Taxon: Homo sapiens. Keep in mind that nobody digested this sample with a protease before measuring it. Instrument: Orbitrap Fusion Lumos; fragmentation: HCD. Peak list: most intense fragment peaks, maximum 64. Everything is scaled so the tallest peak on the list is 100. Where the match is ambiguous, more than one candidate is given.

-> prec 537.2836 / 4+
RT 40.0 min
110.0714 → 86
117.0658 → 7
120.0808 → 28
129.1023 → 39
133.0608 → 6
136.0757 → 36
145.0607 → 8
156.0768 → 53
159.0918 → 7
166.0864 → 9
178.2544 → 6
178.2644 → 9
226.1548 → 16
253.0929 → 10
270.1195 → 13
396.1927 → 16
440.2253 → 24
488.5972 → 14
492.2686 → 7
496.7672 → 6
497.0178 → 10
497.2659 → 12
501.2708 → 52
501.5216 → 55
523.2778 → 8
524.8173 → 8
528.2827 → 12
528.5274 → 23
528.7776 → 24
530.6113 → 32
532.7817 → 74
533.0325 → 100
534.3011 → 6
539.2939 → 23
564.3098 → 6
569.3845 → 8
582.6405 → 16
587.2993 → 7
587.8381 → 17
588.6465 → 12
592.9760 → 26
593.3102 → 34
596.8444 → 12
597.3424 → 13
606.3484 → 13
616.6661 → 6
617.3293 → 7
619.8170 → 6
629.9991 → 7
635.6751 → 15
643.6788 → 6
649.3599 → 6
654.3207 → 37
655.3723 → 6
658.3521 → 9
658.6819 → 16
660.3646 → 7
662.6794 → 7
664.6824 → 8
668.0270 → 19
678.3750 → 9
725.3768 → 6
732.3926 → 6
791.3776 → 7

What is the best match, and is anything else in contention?
- GSPKGNRPAILTYHDVGLNH, probability 0.99

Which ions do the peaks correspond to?
immonium H	110.0714
a2	117.0658
immonium Y	136.0757
b2	145.0607
y1	156.0768
int PK	226.1548
y2-NH3	253.0929
y2	270.1195
y7++	396.1927
y4	440.2253
y18++++	501.2708
y18++++ iso1	501.5216
precursor-H2O++++	532.7817
precursor-NH3++++	533.0325
y5	539.2939
b12-H2O++	587.8381
b17+++	588.6465
y16+++	592.9760
y16+++ iso1	593.3102
b12++	596.8444
b12++ iso1	597.3424
y17+++	635.6751
y6	654.3207
y18+++	668.0270
b13++	678.3750
y13++	725.3768
y7	791.3776